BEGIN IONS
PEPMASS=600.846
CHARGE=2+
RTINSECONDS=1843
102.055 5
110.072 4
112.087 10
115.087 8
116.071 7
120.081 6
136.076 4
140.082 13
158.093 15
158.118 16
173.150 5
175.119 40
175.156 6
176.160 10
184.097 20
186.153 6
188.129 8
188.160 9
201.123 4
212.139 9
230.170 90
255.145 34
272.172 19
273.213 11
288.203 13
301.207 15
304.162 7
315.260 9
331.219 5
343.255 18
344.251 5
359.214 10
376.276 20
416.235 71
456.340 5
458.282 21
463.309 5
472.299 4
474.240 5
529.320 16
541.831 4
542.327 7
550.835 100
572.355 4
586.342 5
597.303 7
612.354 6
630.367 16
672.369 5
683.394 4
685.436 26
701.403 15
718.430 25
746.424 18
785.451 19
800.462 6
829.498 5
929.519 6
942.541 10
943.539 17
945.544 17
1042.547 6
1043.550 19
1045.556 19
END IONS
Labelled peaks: 175.119 = y1; 272.172 = y2; 672.369 = y5; 785.451 = y6; 301.207 = b1; 416.235 = b2; 529.320 = b3; 630.367 = b4; 701.403 = b5; 929.519 = b6; 158.093 = y1-NH3; 255.145 = y2-NH3; 612.354 = b4-H2O; 683.394 = b5-H2O; 273.213 = a1; 112.087 = immonium R-NH3; 230.170 = intact tag
Top hit: (tmt)-ADITAK(succ)PR
Assignment confidence: 90%
Calculated monoisotopic mass: 1199.6713 Da
Share of listed intensity explained: 41%
Cleavages seen: 7 of 7
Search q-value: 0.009
Protein: Myosin-binding protein H (Mybph, P70402)
Position in protein: 370-377
Neutral mass: 1199.677 Da
Order not fixed by the main ion series: none

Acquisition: organism=Mus musculus. Experimental condition: strain: C57BL/6 background; material: tibialis anterior muscle; health: mixed: healthy and Duchenne muscular dystrophy models; time: 16 weeks of age; multiplexed genotypes: wild type, mdx, mdx52 (3 mice each); fraction: IEF fraction 35. Proteolytic enzyme: trypsin. The instrument was Q Exactive, and the fragmentation method was HCD.